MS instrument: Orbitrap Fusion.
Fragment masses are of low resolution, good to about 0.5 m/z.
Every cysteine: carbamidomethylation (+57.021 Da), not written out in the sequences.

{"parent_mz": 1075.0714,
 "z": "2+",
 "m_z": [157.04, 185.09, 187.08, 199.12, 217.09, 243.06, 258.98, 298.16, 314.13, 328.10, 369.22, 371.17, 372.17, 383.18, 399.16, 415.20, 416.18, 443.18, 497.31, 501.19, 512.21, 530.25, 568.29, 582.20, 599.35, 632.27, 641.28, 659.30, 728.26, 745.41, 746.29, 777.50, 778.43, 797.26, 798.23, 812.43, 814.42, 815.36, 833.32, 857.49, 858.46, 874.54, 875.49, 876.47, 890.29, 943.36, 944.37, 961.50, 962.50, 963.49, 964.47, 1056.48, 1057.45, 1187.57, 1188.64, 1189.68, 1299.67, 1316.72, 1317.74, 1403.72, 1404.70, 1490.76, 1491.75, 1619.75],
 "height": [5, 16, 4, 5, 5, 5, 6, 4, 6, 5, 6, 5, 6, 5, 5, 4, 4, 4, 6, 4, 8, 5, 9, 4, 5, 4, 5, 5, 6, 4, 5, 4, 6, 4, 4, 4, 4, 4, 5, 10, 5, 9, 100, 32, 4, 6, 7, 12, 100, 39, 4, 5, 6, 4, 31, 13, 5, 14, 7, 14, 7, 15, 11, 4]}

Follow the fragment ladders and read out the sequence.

The precursor ion at m/z 1075.0714 carries charge 2+, so its neutral mass is 2148.128 Da.

y series | from C-terminus | start H2O + H+ (19.018):
y? 298.16: +279.14 = a stretch that the mass alone does not identify
y? 369.22: +71.06 = A
y? 497.31: +128.09 = K/Q
y? 568.29: +70.98 = A
y? 778.43: +210.14 = a gap that fits L/I + P (order open)
y? 875.49: +97.06 = P
y? 962.50: +87.01 = S
y? 1188.64: +226.14 = a gap that fits E + P, or L/I + L/I (order open)
y? 1316.72: +128.08 = K/Q
y? 1403.72: +87.00 = S
y? 1490.76: +87.04 = S
y? 1619.75: +128.99 = E
Delta (MH+ - last y): 529.39 = a stretch that the mass alone does not identify

Start at 1.007 (a proton) and follow the b series from the N-terminus:
b? 314.13: +313.12 = a stretch that the mass alone does not identify
b? 443.18: +129.05 = E
b? 530.25: +87.07 = S
b? 659.30: +129.05 = E
b? 746.29: +86.99 = S
b? 833.32: +87.03 = S
b? 961.50: +128.18 = K/Q
b? 1187.57: +226.07 = a gap that fits E + P, or L/I + L/I (order open)

From these steps alone: [gap 313.12]ESESS(K/Q)[gap 226.07]SP[gap 210.14]A(K/Q)A[gap 279.14].

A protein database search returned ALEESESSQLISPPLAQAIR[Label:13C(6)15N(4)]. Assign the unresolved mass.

313.12: ALE, 313.164 by calculation
226.07: LI, 226.168 by calculation
210.14: PL, 210.137 by calculation
279.14: IR[Label:13C(6)15N(4)], 279.193 by calculation
Peptide mass: 2148.130 Da (calculated).

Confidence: 99%
Labelled peaks: 157.04 (a2), 185.09 (y1 or b2), 298.16 (y2), 314.13 (b3), 369.22 (y3), 415.20 (a4), 443.18 (b4), 497.31 (y4), 512.21 (b5-H2O), 530.25 (b5), 568.29 (y5), 641.28 (b6-H2O), 659.30 (b6), 728.26 (b7-H2O), 746.29 (b7), 778.43 (y7), 815.36 (b8-H2O), 833.32 (b8), 857.49 (y8-H2O), 875.49 (y8), 876.47 (y8 M+1), 943.36 (b9-H2O), 944.37 (b9-NH3), 961.50 (b9), 962.50 (y9), 963.49 (y9 M+1), 1056.48 (b10-H2O), 1057.45 (b10-NH3), 1187.57 (b11), 1188.64 (y11), 1189.68 (y11 M+1), 1299.67 (y12-NH3), 1316.72 (y12), 1317.74 (y12 M+1), 1403.72 (y13), 1404.70 (y13 M+1), 1490.76 (y14), 1491.75 (y14 M+1), 1619.75 (y15)